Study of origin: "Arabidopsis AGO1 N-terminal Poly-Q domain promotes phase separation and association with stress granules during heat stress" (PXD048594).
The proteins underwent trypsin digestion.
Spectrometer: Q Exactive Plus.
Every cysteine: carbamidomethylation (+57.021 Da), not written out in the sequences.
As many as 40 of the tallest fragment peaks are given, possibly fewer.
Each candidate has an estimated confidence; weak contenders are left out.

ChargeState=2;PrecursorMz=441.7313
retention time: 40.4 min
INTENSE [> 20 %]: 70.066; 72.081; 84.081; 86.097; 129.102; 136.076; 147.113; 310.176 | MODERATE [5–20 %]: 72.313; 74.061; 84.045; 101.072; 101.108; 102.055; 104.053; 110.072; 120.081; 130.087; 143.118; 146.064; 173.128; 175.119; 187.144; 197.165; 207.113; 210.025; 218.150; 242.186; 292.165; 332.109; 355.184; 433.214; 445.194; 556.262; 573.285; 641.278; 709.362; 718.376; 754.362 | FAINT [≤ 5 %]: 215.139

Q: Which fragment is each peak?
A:
y1 +K 147.113
y2 +Y 310.176
y5 +TDD 641.278
y6 +L 754.362
b2 +KL 242.186
b5 +TDD 573.285
y1-H2O 129.102
y1-NH3 130.087
y2-H2O 292.165
b5-NH3 556.262
a1 101.108
prec-NH3^2 433.214
int. TDD 332.109
int. LTDD 445.194
T immonium 74.061
K-NH3 immonium 84.081
L/I immonium 86.097
Y immonium 136.076

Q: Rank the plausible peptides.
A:
- KLTDDYK, probability 0.99

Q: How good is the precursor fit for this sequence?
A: Calculated m/z: 441.7320; error: -1.6 ppm.

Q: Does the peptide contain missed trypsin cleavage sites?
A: n = 1; after K1.

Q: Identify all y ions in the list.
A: y1, y2, y5 and y6.